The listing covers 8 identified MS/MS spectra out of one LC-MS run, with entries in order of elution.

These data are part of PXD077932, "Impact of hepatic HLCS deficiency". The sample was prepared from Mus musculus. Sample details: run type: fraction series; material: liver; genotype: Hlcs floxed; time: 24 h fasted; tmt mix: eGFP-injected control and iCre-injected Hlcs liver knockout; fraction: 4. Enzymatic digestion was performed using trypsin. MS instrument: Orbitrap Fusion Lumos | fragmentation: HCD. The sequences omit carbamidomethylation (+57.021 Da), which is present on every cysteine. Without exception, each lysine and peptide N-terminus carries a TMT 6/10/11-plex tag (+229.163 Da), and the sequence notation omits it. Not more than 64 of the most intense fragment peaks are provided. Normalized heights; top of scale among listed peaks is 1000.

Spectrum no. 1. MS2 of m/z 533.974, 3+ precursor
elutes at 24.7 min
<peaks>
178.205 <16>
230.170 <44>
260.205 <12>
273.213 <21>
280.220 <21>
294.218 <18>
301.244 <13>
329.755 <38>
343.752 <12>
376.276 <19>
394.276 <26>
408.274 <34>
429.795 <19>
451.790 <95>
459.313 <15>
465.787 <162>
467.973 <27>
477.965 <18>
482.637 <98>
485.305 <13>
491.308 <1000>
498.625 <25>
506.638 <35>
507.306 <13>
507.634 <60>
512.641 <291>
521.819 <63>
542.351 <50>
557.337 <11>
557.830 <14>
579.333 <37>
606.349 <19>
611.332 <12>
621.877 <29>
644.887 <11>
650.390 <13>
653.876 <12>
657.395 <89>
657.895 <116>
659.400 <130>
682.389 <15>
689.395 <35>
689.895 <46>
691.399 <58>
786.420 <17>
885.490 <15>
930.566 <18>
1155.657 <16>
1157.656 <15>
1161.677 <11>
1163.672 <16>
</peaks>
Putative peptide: KVEDM(+15.99)M(+15.99)K
Reliability: 0.90
Competing matches: -
Mods: oxidation on M5 and oxidation on M6 | Intensity explained: 21% | Bond coverage: 5 of 6 | Protein match: Elongation factor 2 (Eef2, P58252)
Labelled peaks:
<peaks>
178.205 <16> [?]
230.170 <44> [tag ion]
260.205 <12> [?]
273.213 <21> [?]
280.220 <21> [?]
294.218 <18> [b1++]
301.244 <13> [?]
329.755 <38> [?]
343.752 <12> [b2++]
376.276 <19> [y1]
394.276 <26> [?]
408.274 <34> [b3++]
429.795 <19> [?]
451.790 <95> [?]
459.313 <15> [y2-CH4SO]
465.787 <162> [b4++]
467.973 <27> [?]
477.965 <18> [?]
482.637 <98> [?]
485.305 <13> [?]
491.308 <1000> [?]
498.625 <25> [?]
506.638 <35> [?]
507.306 <13> [?]
507.634 <60> [?]
512.641 <291> [precursor-CH4SO+++]
521.819 <63> [?]
542.351 <50> [?]
557.337 <11> [?]
557.830 <14> [?]
579.333 <37> [?]
606.349 <19> [y3-CH4SO]
611.332 <12> [?]
621.877 <29> [?]
644.887 <11> [?]
650.390 <13> [?]
653.876 <12> [?]
657.395 <89> [?]
657.895 <116> [?]
659.400 <130> [?]
682.389 <15> [?]
689.395 <35> [?]
689.895 <46> [?]
691.399 <58> [?]
786.420 <17> [?]
885.490 <15> [?]
930.566 <18> [b4]
1155.657 <16> [?]
1157.656 <15> [?]
1161.677 <11> [?]
1163.672 <16> [?]
</peaks>

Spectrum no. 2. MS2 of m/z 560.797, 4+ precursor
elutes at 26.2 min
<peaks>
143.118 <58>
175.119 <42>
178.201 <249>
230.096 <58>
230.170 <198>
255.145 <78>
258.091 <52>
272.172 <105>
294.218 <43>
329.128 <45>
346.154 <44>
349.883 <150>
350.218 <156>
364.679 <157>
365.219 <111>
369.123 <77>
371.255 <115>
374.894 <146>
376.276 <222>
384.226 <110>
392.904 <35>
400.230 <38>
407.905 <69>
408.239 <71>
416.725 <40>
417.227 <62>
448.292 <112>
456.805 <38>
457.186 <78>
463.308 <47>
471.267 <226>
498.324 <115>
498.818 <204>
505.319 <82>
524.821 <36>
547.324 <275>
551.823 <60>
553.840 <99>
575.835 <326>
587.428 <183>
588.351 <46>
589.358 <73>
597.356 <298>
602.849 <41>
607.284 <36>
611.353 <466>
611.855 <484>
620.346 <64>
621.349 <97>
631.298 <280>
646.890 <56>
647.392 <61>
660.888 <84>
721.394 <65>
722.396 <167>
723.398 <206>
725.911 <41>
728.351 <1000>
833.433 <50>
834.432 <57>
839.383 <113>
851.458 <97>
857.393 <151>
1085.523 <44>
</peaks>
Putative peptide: KPGPGM(+15.99)NGAVEPCAQPR
Reliability: 0.99
Competing matches: -
Mods: oxidation on M6 | Intensity explained: 35% | Bond coverage: 10 of 16 | Protein match: Na(+)/H(+) exchange regulatory cofactor NHE-RF3 (Pdzk1, Q9JIL4)
Labelled peaks:
<peaks>
143.118 <58> [?]
175.119 <42> [y1]
178.201 <249> [?]
230.096 <58> [?]
230.170 <198> [tag ion]
255.145 <78> [y2-NH3]
258.091 <52> [?]
272.172 <105> [y2]
294.218 <43> [b1++]
329.128 <45> [PCA internal]
346.154 <44> [?]
349.883 <150> [?]
350.218 <156> [?]
364.679 <157> [y6++]
365.219 <111> [?]
369.123 <77> [?]
371.255 <115> [b3++]
374.894 <146> [?]
376.276 <222> [?]
384.226 <110> [?]
392.904 <35> [?]
400.230 <38> [y3]
407.905 <69> [?]
408.239 <71> [?]
416.725 <40> [?]
417.227 <62> [?]
448.292 <112> [b5++]
456.805 <38> [?]
457.186 <78> [PCAQ internal]
463.308 <47> [?]
471.267 <226> [y4]
498.324 <115> [?]
498.818 <204> [?]
505.319 <82> [?]
524.821 <36> [?]
547.324 <275> [?]
551.823 <60> [?]
553.840 <99> [?]
575.835 <326> [?]
587.428 <183> [b1]
588.351 <46> [?]
589.358 <73> [?]
597.356 <298> [?]
602.849 <41> [?]
607.284 <36> [?]
611.353 <466> [?]
611.855 <484> [?]
620.346 <64> [?]
621.349 <97> [?]
631.298 <280> [y5]
646.890 <56> [?]
647.392 <61> [?]
660.888 <84> [?]
721.394 <65> [?]
722.396 <167> [?]
723.398 <206> [?]
725.911 <41> [?]
728.351 <1000> [y6]
833.433 <50> [?]
834.432 <57> [?]
839.383 <113> [y7-H2O]
851.458 <97> [?]
857.393 <151> [y7]
1085.523 <44> [?]
</peaks>

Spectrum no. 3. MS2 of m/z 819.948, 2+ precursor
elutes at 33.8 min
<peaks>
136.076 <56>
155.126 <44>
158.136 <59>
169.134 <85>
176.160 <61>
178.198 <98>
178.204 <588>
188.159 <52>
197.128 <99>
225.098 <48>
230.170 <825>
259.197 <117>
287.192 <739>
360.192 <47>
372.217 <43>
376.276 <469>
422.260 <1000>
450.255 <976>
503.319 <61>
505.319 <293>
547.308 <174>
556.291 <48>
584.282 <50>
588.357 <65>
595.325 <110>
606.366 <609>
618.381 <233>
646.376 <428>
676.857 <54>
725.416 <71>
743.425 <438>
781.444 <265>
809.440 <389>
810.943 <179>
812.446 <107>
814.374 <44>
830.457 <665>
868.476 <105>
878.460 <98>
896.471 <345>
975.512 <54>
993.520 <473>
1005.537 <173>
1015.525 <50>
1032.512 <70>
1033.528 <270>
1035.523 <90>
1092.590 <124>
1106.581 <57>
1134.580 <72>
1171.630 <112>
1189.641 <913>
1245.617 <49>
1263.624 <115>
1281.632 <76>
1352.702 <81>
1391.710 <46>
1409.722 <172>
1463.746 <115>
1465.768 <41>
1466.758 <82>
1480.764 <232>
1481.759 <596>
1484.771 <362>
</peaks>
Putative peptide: GYPVYSHTEK
Reliability: 0.99
Competing matches: -
Mods: only the fixed ones | Intensity explained: 80% | Bond coverage: 9 of 9 | Protein match: Glycine N-acyltransferase (Glyat, Q91XE0)
Labelled peaks:
<peaks>
136.076 <56> [immonium Y]
155.126 <44> [?]
158.136 <59> [?]
169.134 <85> [PV-CO internal]
176.160 <61> [?]
178.198 <98> [?]
178.204 <588> [?]
188.159 <52> [?]
197.128 <99> [PV internal]
225.098 <48> [SH internal]
230.170 <825> [tag ion]
259.197 <117> [a1]
287.192 <739> [b1]
360.192 <47> [YPV internal]
372.217 <43> [?]
376.276 <469> [y1]
422.260 <1000> [a2]
450.255 <976> [b2]
503.319 <61> [?]
505.319 <293> [y2]
547.308 <174> [b3]
556.291 <48> [?]
584.282 <50> [PVYSH internal]
588.357 <65> [y3-H2O]
595.325 <110> [y8++]
606.366 <609> [y3]
618.381 <233> [a4]
646.376 <428> [b4]
676.857 <54> [y9++]
725.416 <71> [y4-H2O]
743.425 <438> [y4]
781.444 <265> [a5]
809.440 <389> [b5]
810.943 <179> [precursor-H2O++]
812.446 <107> [y5-H2O]
814.374 <44> [?]
830.457 <665> [y5]
868.476 <105> [a6]
878.460 <98> [b6-H2O]
896.471 <345> [b6]
975.512 <54> [y6-H2O]
993.520 <473> [y6]
1005.537 <173> [a7]
1015.525 <50> [b7-H2O]
1032.512 <70> [?]
1033.528 <270> [b7]
1035.523 <90> [?]
1092.590 <124> [y7]
1106.581 <57> [a8]
1134.580 <72> [b8]
1171.630 <112> [y8-H2O]
1189.641 <913> [y8]
1245.617 <49> [b9-H2O]
1263.624 <115> [b9]
1281.632 <76> [?]
1352.702 <81> [y9]
1391.710 <46> [?]
1409.722 <172> [?]
1463.746 <115> [?]
1465.768 <41> [?]
1466.758 <82> [?]
1480.764 <232> [?]
1481.759 <596> [?]
1484.771 <362> [?]
</peaks>

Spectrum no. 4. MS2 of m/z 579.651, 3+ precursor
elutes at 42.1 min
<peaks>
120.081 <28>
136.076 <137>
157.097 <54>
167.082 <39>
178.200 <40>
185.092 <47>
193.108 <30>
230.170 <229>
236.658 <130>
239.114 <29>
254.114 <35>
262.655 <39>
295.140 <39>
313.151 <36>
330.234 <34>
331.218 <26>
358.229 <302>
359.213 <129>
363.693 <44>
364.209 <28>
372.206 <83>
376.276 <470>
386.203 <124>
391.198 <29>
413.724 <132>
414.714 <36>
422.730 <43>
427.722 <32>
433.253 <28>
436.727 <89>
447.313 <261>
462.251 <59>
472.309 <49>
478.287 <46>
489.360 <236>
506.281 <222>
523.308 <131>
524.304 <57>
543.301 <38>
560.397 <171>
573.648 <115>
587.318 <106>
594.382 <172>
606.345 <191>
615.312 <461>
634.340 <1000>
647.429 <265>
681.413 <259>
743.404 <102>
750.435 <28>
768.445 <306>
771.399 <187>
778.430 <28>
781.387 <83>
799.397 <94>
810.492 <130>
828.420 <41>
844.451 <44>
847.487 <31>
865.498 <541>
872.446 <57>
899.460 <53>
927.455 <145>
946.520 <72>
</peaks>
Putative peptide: QPCPSQYSAIK
Reliability: 0.99
Competing matches: -
Mods: only the fixed ones | Intensity explained: 40% | Bond coverage: 8 of 10 | Protein match: 3'(2'),5'-bisphosphate nucleotidase 1 (Bpnt1, Q9Z0S1)
Labelled peaks:
<peaks>
120.081 <28> [?]
136.076 <137> [immonium Y]
157.097 <54> [?]
167.082 <39> [?]
178.200 <40> [?]
185.092 <47> [?]
193.108 <30> [?]
230.170 <229> [tag ion]
236.658 <130> [?]
239.114 <29> [?]
254.114 <35> [?]
262.655 <39> [?]
295.140 <39> [PSQ-H2O internal]
313.151 <36> [PSQ internal]
330.234 <34> [a1]
331.218 <26> [?]
358.229 <302> [b1]
359.213 <129> [?]
363.693 <44> [?]
364.209 <28> [?]
372.206 <83> [?]
376.276 <470> [y1]
386.203 <124> [?]
391.198 <29> [?]
413.724 <132> [?]
414.714 <36> [?]
422.730 <43> [?]
427.722 <32> [?]
433.253 <28> [?]
436.727 <89> [?]
447.313 <261> [?]
462.251 <59> [?]
472.309 <49> [?]
478.287 <46> [?]
489.360 <236> [y2]
506.281 <222> [?]
523.308 <131> [?]
524.304 <57> [?]
543.301 <38> [?]
560.397 <171> [y3]
573.648 <115> [precursor-H2O+++]
587.318 <106> [a3]
594.382 <172> [?]
606.345 <191> [?]
615.312 <461> [b3]
634.340 <1000> [?]
647.429 <265> [y4]
681.413 <259> [?]
743.404 <102> [?]
750.435 <28> [?]
768.445 <306> [?]
771.399 <187> [a5]
778.430 <28> [?]
781.387 <83> [b5-H2O]
799.397 <94> [b5]
810.492 <130> [y5]
828.420 <41> [?]
844.451 <44> [?]
847.487 <31> [?]
865.498 <541> [?]
872.446 <57> [?]
899.460 <53> [a6]
927.455 <145> [b6]
946.520 <72> [?]
</peaks>

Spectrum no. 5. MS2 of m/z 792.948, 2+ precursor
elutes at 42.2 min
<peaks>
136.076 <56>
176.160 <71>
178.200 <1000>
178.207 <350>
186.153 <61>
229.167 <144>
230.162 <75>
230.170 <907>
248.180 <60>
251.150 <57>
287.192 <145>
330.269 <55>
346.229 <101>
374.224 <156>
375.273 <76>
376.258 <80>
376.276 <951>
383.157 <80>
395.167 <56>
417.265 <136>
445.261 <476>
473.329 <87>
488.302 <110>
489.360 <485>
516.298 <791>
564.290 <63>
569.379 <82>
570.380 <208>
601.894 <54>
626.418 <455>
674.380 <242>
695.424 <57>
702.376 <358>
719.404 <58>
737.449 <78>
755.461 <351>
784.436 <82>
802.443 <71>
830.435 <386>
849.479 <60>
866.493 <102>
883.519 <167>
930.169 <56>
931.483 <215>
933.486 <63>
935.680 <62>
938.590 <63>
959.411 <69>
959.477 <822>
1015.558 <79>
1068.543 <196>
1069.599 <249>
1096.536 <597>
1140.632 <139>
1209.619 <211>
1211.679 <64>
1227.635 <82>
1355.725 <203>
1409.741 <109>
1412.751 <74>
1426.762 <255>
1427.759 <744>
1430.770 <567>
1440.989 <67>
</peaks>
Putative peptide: GSAAWQEHLK
Reliability: 0.99
Competing matches: -
Mods: only the fixed ones | Intensity explained: 63% | Bond coverage: 9 of 9 | Protein match: Bifunctional glutamate/proline--tRNA ligase (Eprs1, Q8CGC7)
Labelled peaks:
<peaks>
136.076 <56> [?]
176.160 <71> [?]
178.200 <1000> [?]
178.207 <350> [?]
186.153 <61> [?]
229.167 <144> [?]
230.162 <75> [?]
230.170 <907> [tag ion]
248.180 <60> [?]
251.150 <57> [HL internal]
287.192 <145> [b1]
330.269 <55> [?]
346.229 <101> [a2]
374.224 <156> [b2]
375.273 <76> [?]
376.258 <80> [?]
376.276 <951> [y1]
383.157 <80> [?]
395.167 <56> [QEH internal]
417.265 <136> [a3]
445.261 <476> [b3]
473.329 <87> [?]
488.302 <110> [a4]
489.360 <485> [y2]
516.298 <791> [b4]
564.290 <63> [?]
569.379 <82> [?]
570.380 <208> [?]
601.894 <54> [?]
626.418 <455> [y3]
674.380 <242> [a5]
695.424 <57> [?]
702.376 <358> [b5]
719.404 <58> [?]
737.449 <78> [y4-H2O]
755.461 <351> [y4]
784.436 <82> [precursor-NH3++]
802.443 <71> [a6]
830.435 <386> [b6]
849.479 <60> [?]
866.493 <102> [y5-NH3]
883.519 <167> [y5]
930.169 <56> [?]
931.483 <215> [a7]
933.486 <63> [?]
935.680 <62> [?]
938.590 <63> [?]
959.411 <69> [?]
959.477 <822> [b7]
1015.558 <79> [?]
1068.543 <196> [a8]
1069.599 <249> [y6]
1096.536 <597> [b8]
1140.632 <139> [y7]
1209.619 <211> [b9]
1211.679 <64> [y8]
1227.635 <82> [?]
1355.725 <203> [?]
1409.741 <109> [?]
1412.751 <74> [?]
1426.762 <255> [?]
1427.759 <744> [?]
1430.770 <567> [?]
1440.989 <67> [?]
</peaks>

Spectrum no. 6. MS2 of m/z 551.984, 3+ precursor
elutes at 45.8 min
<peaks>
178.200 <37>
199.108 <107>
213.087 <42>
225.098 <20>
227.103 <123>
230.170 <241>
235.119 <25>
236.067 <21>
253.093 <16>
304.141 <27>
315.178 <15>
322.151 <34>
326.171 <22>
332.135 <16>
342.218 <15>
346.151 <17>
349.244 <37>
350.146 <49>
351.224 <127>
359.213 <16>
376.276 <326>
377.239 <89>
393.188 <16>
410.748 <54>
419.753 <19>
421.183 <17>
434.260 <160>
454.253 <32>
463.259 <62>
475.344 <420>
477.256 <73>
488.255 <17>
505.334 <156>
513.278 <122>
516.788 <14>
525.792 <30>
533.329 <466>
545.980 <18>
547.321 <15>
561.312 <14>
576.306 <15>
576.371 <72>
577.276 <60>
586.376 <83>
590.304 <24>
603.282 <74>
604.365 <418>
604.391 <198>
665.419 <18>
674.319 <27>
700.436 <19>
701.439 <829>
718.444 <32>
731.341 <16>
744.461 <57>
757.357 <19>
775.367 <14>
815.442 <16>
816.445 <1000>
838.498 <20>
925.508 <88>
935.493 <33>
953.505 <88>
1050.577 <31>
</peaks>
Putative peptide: FGVAPDHPEVK
Reliability: 0.99
Competing matches: -
Mods: only the fixed ones | Intensity explained: 86% | Bond coverage: 9 of 10 | Protein match: NADPH:adrenodoxin oxidoreductase, mitochondrial (Fdxr, Q61578)
Labelled peaks:
<peaks>
178.200 <37> [?]
199.108 <107> [PE-CO internal]
213.087 <42> [PD internal]
225.098 <20> [DH-CO internal]
227.103 <123> [PE internal]
230.170 <241> [tag ion]
235.119 <25> [HP internal]
236.067 <21> [?]
253.093 <16> [DH internal]
304.141 <27> [?]
315.178 <15> [?]
322.151 <34> [?]
326.171 <22> [PEV internal]
332.135 <16> [?]
342.218 <15> [y4-H2O++]
346.151 <17> [?]
349.244 <37> [a1]
350.146 <49> [PDH internal]
351.224 <127> [y4++]
359.213 <16> [?]
376.276 <326> [y1]
377.239 <89> [b1]
393.188 <16> [?]
410.748 <54> [y5-H2O++]
419.753 <19> [y5++]
421.183 <17> [APDH internal]
434.260 <160> [b2]
454.253 <32> [?]
463.259 <62> [?]
475.344 <420> [y2]
477.256 <73> [b7++]
488.255 <17> [?]
505.334 <156> [a3]
513.278 <122> [?]
516.788 <14> [y7-H2O++]
525.792 <30> [?]
533.329 <466> [b3]
545.980 <18> [precursor-H2O+++]
547.321 <15> [?]
561.312 <14> [y8++]
576.306 <15> [?]
576.371 <72> [a4]
577.276 <60> [?]
586.376 <83> [y3-H2O]
590.304 <24> [b9++]
603.282 <74> [?]
604.365 <418> [b4]
604.391 <198> [y3]
665.419 <18> [?]
674.319 <27> [?]
700.436 <19> [?]
701.439 <829> [y4]
718.444 <32> [?]
731.341 <16> [?]
744.461 <57> [?]
757.357 <19> [?]
775.367 <14> [?]
815.442 <16> [?]
816.445 <1000> [b6]
838.498 <20> [y5]
925.508 <88> [a7]
935.493 <33> [b7-H2O]
953.505 <88> [b7]
1050.577 <31> [?]
</peaks>

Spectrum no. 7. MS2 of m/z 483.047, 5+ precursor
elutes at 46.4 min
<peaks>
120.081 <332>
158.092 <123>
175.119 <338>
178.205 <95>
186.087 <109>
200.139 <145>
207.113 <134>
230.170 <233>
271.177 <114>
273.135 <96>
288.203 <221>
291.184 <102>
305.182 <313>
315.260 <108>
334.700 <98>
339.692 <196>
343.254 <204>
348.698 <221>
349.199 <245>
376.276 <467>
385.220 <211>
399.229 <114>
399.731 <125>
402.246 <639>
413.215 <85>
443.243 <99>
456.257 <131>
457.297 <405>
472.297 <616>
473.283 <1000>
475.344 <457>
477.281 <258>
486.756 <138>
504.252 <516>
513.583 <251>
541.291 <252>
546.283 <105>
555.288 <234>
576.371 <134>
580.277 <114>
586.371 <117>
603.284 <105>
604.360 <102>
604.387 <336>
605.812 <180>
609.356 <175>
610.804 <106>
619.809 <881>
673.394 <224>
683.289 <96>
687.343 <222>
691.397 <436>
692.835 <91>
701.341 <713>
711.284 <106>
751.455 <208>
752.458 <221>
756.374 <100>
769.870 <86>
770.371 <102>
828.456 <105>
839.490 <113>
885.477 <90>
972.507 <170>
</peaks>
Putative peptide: LNFSHGSHEYHAESIANIR
Reliability: 0.99
Competing matches: -
Mods: only the fixed ones | Intensity explained: 58% | Bond coverage: 17 of 18 | Protein match: Pyruvate kinase PKLR (Pklr, P53657)
Labelled peaks:
<peaks>
120.081 <332> [immonium F]
158.092 <123> [y1-NH3]
175.119 <338> [y1]
178.205 <95> [?]
186.087 <109> [AN internal]
200.139 <145> [?]
207.113 <134> [?]
230.170 <233> [tag ion]
271.177 <114> [y2-NH3]
273.135 <96> [?]
288.203 <221> [y2]
291.184 <102> [?]
305.182 <313> [?]
315.260 <108> [a1]
334.700 <98> [?]
339.692 <196> [?]
343.254 <204> [b1]
348.698 <221> [?]
349.199 <245> [?]
376.276 <467> [?]
385.220 <211> [y3-NH3]
399.229 <114> [?]
399.731 <125> [?]
402.246 <639> [y3]
413.215 <85> [?]
443.243 <99> [b6++]
456.257 <131> [y4-NH3]
457.297 <405> [b2]
472.297 <616> [?]
473.283 <1000> [y4]
475.344 <457> [?]
477.281 <258> [?]
486.756 <138> [b7++]
504.252 <516> [?]
513.583 <251> [b11+++]
541.291 <252> [?]
546.283 <105> [b8-H2O++]
555.288 <234> [b8++]
576.371 <134> [a3]
580.277 <114> [b13+++]
586.371 <117> [y5]
603.284 <105> [y16+++]
604.360 <102> [b3]
604.387 <336> [?]
605.812 <180> [?]
609.356 <175> [?]
610.804 <106> [b9-H2O++]
619.809 <881> [b9++]
673.394 <224> [y6]
683.289 <96> [?]
687.343 <222> [?]
691.397 <436> [b4]
692.835 <91> [b10-NH3++]
701.341 <713> [b10++]
711.284 <106> [?]
751.455 <208> [?]
752.458 <221> [?]
756.374 <100> [?]
769.870 <86> [b11++]
770.371 <102> [b11++ isotope]
828.456 <105> [b5]
839.490 <113> [?]
885.477 <90> [b6]
972.507 <170> [b7]
</peaks>

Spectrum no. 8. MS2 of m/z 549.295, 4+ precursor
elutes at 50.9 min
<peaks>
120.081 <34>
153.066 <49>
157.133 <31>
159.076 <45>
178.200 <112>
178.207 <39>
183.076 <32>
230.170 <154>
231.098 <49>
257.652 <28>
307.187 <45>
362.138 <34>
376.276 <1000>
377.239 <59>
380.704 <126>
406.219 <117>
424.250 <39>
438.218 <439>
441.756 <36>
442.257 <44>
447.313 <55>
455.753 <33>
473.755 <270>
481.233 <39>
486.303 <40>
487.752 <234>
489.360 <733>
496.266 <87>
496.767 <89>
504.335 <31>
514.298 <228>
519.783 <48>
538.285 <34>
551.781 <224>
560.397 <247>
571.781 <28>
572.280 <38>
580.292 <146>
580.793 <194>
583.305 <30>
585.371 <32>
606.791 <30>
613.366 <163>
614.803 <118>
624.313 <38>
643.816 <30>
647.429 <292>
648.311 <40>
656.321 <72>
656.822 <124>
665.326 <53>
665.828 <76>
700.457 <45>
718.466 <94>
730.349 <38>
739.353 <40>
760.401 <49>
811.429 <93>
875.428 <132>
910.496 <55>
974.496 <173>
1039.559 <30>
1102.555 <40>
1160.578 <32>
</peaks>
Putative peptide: FHVM(+15.99)DVQGSTEASAIK
Reliability: 0.99
Competing matches: -
Mods: oxidation on M4 | Intensity explained: 77% | Bond coverage: 13 of 15 | Protein match: Protein disulfide-isomerase A4 (Pdia4, P08003)
Labelled peaks:
<peaks>
120.081 <34> [immonium F]
153.066 <49> [?]
157.133 <31> [?]
159.076 <45> [AS internal]
178.200 <112> [?]
178.207 <39> [?]
183.076 <32> [?]
230.170 <154> [tag ion]
231.098 <49> [TE internal]
257.652 <28> [b2++]
307.187 <45> [b3++]
362.138 <34> [VM(+15.99)D internal]
376.276 <1000> [y1]
377.239 <59> [b1]
380.704 <126> [b4++]
406.219 <117> [?]
424.250 <39> [?]
438.218 <439> [b5++]
441.756 <36> [?]
442.257 <44> [?]
447.313 <55> [?]
455.753 <33> [?]
473.755 <270> [?]
481.233 <39> [?]
486.303 <40> [a2]
487.752 <234> [b6++]
489.360 <733> [y2]
496.266 <87> [?]
496.767 <89> [?]
504.335 <31> [?]
514.298 <228> [b2]
519.783 <48> [?]
538.285 <34> [?]
551.781 <224> [b7++]
560.397 <247> [y3]
571.781 <28> [b8-NH3++]
572.280 <38> [b8-NH3++ isotope]
580.292 <146> [b8++]
580.793 <194> [b8++ isotope]
583.305 <30> [?]
585.371 <32> [a3]
606.791 <30> [?]
613.366 <163> [b3]
614.803 <118> [b9-H2O++]
624.313 <38> [?]
643.816 <30> [?]
647.429 <292> [y4]
648.311 <40> [?]
656.321 <72> [?]
656.822 <124> [?]
665.326 <53> [b10-H2O++]
665.828 <76> [b10-H2O++ isotope]
700.457 <45> [y5-H2O]
718.466 <94> [y5]
730.349 <38> [?]
739.353 <40> [?]
760.401 <49> [b4]
811.429 <93> [b5-CH4SO]
875.428 <132> [b5]
910.496 <55> [b6-CH4SO]
974.496 <173> [b6]
1039.559 <30> [?]
1102.555 <40> [b7]
1160.578 <32> [?]
</peaks>